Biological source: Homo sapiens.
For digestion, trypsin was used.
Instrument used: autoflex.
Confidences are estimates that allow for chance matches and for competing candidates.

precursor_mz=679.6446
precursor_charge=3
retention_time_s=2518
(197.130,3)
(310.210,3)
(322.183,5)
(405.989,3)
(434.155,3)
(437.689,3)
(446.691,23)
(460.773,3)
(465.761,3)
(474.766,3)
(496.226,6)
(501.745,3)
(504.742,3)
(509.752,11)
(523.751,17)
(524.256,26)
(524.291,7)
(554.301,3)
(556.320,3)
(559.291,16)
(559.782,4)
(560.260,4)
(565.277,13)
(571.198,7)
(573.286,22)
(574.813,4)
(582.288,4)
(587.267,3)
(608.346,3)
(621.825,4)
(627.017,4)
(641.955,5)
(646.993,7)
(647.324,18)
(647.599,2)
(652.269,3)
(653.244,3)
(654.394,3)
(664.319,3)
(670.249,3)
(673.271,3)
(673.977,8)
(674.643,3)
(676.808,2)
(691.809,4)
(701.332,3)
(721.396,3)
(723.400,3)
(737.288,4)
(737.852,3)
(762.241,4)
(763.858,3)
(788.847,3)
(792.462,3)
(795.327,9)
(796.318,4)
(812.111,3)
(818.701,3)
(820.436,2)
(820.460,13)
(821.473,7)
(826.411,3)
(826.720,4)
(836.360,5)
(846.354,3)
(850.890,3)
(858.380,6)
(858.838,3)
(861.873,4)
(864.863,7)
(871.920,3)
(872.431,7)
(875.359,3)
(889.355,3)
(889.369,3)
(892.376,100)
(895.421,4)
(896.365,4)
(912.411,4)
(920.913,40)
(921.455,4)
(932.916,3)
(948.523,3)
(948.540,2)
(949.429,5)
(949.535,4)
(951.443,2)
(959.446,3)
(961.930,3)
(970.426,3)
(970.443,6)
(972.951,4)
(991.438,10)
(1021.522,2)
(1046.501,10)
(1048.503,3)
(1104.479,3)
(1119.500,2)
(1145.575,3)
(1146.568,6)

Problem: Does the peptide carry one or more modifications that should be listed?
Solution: Yes. Modification entry: phosphorylation on S7.

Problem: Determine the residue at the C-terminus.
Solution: R = arginine.

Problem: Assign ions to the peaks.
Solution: 322.183 y2 +FR | 565.277 y4 +QD | 795.327 y6 +DD | 892.376 y7 +P | 446.691 y7(2+) | 991.438 y8 +V | 496.226 y8(2+) | 1119.500 y9 +Q | 560.260 y9(2+) | 920.913 y15(2+) | 970.443 y16(2+) +V | 197.130 b2 +PV | 310.210 b3 +L | 1046.501 b9 | 523.751 b9(2+) | 1145.575 b10 +V | 573.286 b10(2+) | 858.380 b15(2+) | 875.359 y7-17 | 437.689 y7-18(2+) | 871.920 y15-98(2+) | 912.411 y15-17(2+) | 921.455 y16-98(2+) | 961.930 y16-17(2+) | 721.396 b7-98 | 820.460 b8-98 | 948.523 b9-98 | 474.766 b9-98(2+) | 524.291 b10-98(2+) | 646.993 precursor-98(3+) | 673.977 precursor-17(3+) | 571.198 int. PDDQD

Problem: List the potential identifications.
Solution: PVLGRES[Phospho]VQVPDDQDFR
Est. probability: 99%